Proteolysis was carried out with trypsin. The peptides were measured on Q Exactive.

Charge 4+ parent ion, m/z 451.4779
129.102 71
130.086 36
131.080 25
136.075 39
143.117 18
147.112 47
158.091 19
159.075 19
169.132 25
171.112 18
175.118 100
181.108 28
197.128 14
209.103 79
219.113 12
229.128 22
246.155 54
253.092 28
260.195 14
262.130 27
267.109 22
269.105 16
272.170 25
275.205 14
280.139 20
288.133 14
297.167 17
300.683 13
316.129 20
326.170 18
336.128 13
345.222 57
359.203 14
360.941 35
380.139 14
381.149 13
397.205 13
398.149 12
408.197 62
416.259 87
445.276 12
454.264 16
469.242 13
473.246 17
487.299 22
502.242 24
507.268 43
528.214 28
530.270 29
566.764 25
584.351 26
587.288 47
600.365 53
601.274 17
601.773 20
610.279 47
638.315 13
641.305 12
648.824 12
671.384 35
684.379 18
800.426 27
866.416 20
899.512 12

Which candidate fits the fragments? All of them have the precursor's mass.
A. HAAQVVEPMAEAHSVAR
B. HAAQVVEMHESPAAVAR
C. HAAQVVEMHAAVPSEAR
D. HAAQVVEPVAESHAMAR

B: HAAQVVEMHESPAAVAR.

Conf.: confident
Matched peaks: AV-CO internal at 143.117 | y1-NH3 at 158.091 | AV internal at 171.112 | y1 at 175.118 | a2 at 181.108 | b2 at 209.103 | y2-NH3 at 229.128 | y2 at 246.155 | b3-H2O at 262.130 | HE internal at 267.109 | MH internal at 269.105 | b3 at 280.139 | y3 at 345.222 | EMH-H2O internal at 380.139 | EMH internal at 398.149 | b4 at 408.197 | y4 at 416.259 | y9²⁺ at 469.242 | y5 at 487.299 | b9²⁺ at 502.242 | b5 at 507.268 | b10²⁺ at 566.764 | y6 at 584.351 | b11-H2O²⁺ at 601.274 | b11-NH3²⁺ at 601.773 | b11²⁺ at 610.279 | y12²⁺ at 648.824 | y7 at 671.384 | y8 at 800.426 | b8 at 866.416